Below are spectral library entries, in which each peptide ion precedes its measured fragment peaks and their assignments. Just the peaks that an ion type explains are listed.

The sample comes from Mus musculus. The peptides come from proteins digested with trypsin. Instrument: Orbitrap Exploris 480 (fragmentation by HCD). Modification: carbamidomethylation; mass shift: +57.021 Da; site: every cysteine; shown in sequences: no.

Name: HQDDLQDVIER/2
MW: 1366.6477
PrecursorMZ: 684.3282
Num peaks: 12
110.071 100 imm H
175.119 30 y1
249.096 13 b2-NH3
266.124 21 b2
516.315 22 y4
631.343 10 y5
759.400 12 y6
872.477 41 y7
987.511 16 y8
1102.537 47 y9
1213.572 14 y10-NH3
1230.595 32 y10
Match confidence: secure, 99%